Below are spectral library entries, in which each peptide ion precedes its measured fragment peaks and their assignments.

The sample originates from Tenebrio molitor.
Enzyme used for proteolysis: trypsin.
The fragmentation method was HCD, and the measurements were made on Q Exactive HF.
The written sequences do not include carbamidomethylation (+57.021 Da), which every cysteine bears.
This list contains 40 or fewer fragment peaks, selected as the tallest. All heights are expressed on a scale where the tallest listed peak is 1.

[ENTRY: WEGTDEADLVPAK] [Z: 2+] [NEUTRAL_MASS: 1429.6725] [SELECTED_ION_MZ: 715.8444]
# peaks
129.10;0.14 (y1-H2O)
130.07;0.21
130.09;0.06 (y1-NH3)
132.08;0.09
136.08;0.04
147.11;0.19 (y1)
159.09;0.44 (immonium W)
169.10;0.08 (int(PA))
170.06;0.20
193.10;0.05
199.18;0.04
216.10;0.31
218.15;0.10 (y2)
225.10;0.08
253.10;0.06
271.11;0.08
288.13;0.15 (a2)
297.19;0.05 (y3-H2O)
299.10;0.15
315.20;1.00 (y3)
316.13;0.17 (b2)
338.11;0.06
373.15;0.04 (b3)
414.27;0.12 (y4)
527.36;0.05 (y5)
554.19;0.06
572.20;0.05
589.21;0.04
642.39;0.04 (y6)
684.28;0.05
701.24;0.06
702.29;0.06
713.42;0.07 (y7)
783.35;0.06
801.36;0.06
842.46;0.06 (y8)
887.31;0.04
957.50;0.06 (y9)
1115.56;0.21 (y11)
1244.60;0.06 (y12)
$$$$
ID confidence: almost certain